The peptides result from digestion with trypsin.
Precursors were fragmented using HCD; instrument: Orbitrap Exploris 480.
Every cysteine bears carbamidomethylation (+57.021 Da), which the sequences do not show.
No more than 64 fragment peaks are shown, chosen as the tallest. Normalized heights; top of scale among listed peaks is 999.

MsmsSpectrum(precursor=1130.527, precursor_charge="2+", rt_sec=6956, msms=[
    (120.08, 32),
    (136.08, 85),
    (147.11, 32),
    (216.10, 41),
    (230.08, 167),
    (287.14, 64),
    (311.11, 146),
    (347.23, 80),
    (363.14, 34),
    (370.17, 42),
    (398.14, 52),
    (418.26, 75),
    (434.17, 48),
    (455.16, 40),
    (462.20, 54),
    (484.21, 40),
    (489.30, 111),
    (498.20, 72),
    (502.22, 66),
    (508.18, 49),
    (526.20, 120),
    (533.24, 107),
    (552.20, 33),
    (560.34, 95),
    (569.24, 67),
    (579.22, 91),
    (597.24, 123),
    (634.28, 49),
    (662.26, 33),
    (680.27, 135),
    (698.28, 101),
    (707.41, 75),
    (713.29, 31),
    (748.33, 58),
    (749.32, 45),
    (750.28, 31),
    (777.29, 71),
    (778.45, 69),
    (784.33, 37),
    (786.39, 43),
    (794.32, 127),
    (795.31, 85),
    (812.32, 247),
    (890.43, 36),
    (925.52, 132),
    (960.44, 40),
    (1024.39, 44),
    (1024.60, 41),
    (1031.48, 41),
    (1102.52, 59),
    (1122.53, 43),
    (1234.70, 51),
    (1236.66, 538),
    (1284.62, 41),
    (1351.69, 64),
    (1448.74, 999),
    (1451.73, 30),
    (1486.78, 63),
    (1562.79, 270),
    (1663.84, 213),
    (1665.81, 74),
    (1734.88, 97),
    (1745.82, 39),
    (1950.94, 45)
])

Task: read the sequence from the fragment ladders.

The neutral mass of the precursor (m/z 1130.527, 2+) is 2259.039 Da.

The y ladder begins at 19.018 (water plus a proton) and is read from the C-terminus:
y1 147.11: +128.09 = K
y3 347.23: +200.12 = maybe L/I + S, or T + V; order not shown
y4 418.26: +71.03 = A
y5 489.30: +71.04 = A
y6 560.34: +71.04 = A
y7 707.41: +147.07 = F
y8 778.45: +71.04 = A
y9 925.52: +147.07 = F
y10 1024.60: +99.08 = V
y12 1236.66: +212.06 = maybe D + P; order not shown
y13 1351.69: +115.03 = D
y14 1448.74: +97.05 = P
y15 1562.79: +114.05 = N
y16 1663.84: +101.05 = T
y17 1734.88: +71.04 = A
Spacing between the final y ion and MH+: 525.17 = residues left unassigned

b-ion ladder, read starting at the N-terminus, from a single proton (1.007):
b2 311.11: +310.10 = maybe M(+15.99) + Y; order not shown
b3 398.14: +87.03 = S
b4 455.16: +57.02 = G
b5 526.20: +71.04 = A
b6 597.24: +71.04 = A
b7 698.28: +101.04 = T
b8 812.32: +114.04 = N

What the steps support is {310.10}SGAATNPD{212.06}VFAFAAA{200.12}K; they leave the rest open.

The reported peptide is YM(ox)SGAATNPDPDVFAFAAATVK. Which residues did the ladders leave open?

310.10 Da is YM(ox), whose residues add up to 310.099.
212.06 Da is PD, whose residues add up to 212.080.
200.12 Da is TV, whose residues add up to 200.116.
Calculated mass 2259.052 Da; observed 2259.039 Da.

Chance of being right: 99%
Assigned peaks:
- Imm-F, 120.08
- Imm-Y, 136.08
- y1, 147.11
- int. TN, 216.10
- int. ATN, 287.14
- b2, 311.11
- y3, 347.23
- b3, 398.14
- y4, 418.26
- b4, 455.16
- b5-CH4SO, 462.20
- y5, 489.30
- a5, 498.20
- b5-H2O, 508.18
- b5, 526.20
- b6-CH4SO, 533.24
- y6, 560.34
- a6, 569.24
- b6-H2O, 579.22
- b6, 597.24
- b7-H2O, 680.27
- b7, 698.28
- y7, 707.41
- b8-CH4SO, 748.33
- y8, 778.45
- a8, 784.33
- b8-H2O, 794.32
- b8-NH3, 795.31
- b8, 812.32
- y9, 925.52
- y10, 1024.60
- y12, 1236.66
- y13, 1351.69
- y14, 1448.74
- y15, 1562.79
- y16, 1663.84
- y17, 1734.88